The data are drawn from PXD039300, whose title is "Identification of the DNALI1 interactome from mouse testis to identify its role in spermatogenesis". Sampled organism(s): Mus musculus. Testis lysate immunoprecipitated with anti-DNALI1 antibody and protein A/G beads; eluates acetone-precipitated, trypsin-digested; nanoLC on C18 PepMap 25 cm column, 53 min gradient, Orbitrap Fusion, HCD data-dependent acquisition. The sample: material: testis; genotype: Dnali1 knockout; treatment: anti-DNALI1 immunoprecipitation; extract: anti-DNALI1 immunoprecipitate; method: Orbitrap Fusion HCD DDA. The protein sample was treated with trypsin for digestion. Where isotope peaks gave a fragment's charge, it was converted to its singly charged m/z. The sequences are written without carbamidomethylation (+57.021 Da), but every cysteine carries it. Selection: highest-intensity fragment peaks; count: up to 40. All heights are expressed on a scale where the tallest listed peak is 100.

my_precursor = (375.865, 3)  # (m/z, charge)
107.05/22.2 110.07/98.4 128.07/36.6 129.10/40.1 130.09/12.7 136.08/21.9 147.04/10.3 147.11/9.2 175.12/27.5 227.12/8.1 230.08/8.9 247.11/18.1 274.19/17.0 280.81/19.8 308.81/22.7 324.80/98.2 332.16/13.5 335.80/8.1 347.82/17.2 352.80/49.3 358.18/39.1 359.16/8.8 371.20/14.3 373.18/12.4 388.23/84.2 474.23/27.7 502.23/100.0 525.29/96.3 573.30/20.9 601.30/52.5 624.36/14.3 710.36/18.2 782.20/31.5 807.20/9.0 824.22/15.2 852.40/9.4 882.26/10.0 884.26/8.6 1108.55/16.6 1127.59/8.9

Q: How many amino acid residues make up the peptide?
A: It has 9 residues.

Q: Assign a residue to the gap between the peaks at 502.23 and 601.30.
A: With a residue mass of 99.07, valine (V) matches the gap of 99.07.

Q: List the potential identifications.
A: SREEVHNVR (prob. 99%)

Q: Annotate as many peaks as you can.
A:
175.12,y1 +R
274.19,y2 +V
388.23,y3 +N
525.29,y4 +H
624.36,y5 +V
373.18,b3 +SRE
502.23,b4 +E
601.30,b5 +V
852.40,b7 +HN
371.20,y3-17
227.12,b2-17
474.23,a4
573.30,a5
110.07,Imm-H

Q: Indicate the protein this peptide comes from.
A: Pyruvate dehydrogenase E1 component subunit alpha, testis-specific form, mitochondrial (Pdha2, P35487), residues 304 to 312.

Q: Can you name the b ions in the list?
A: b3, b4, b5 and b7.